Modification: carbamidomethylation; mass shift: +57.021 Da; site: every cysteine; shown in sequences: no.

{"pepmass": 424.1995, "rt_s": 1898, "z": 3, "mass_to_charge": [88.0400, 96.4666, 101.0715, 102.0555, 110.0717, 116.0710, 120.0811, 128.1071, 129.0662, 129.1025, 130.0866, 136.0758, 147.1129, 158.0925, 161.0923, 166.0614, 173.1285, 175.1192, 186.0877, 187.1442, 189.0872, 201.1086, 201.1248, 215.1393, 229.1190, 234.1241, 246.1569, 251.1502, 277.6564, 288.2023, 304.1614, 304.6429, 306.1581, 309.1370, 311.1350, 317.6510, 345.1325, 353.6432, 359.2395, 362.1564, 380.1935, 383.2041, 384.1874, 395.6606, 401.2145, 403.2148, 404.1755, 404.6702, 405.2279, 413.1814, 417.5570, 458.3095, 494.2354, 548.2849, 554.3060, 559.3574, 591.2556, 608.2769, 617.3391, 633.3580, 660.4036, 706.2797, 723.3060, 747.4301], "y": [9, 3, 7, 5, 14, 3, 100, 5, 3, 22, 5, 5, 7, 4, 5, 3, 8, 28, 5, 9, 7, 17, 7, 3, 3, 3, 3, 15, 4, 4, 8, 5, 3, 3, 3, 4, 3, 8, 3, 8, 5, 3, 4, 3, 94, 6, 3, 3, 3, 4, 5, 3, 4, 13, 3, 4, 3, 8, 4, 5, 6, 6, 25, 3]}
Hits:
1. LHENNDFPER | 0.99
Modifications: none
Calculated mass: 1269.5738 Da
Intensity explained: 66%
Bond coverage: 8 of 9
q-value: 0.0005
Source protein: Rpn-2 (WBGene00106958, A0A454XI76)
Protein positions: 66-75
Measured neutral mass: 1269.577 Da
Peak annotations: y1 (175.1192), y2 (304.1614), y3 (401.2145), y3++ (201.1086), y4 (548.2849), b2 (251.1502), b3 (380.1935), b4 (494.2354), b5 (608.2769), b5++ (304.6429), b6 (723.3060), b6++ (362.1564), y1-NH3 (158.0925), y3-H2O (383.2041), y3-NH3 (384.1874), b5-NH3 (591.2556), b6-NH3 (706.2797), b6-NH3++ (353.6432), imm. D (88.0400), imm. E (102.0555), imm. H (110.0717), imm. F (120.0811)

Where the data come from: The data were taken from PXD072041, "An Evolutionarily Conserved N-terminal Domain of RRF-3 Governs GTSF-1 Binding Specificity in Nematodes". Species listed for the study: Caenorhabditis briggsae and Pristionchus pacificus. Recorded for this sample: material: whole animals (gravid adults); genotype: wild type; treatment: IgG control (rabbit IgG); time: adult; extract: immunoprecipitation. The digest was prepared with trypsin. Instrument: Q Exactive Plus (fragmentation by HCD).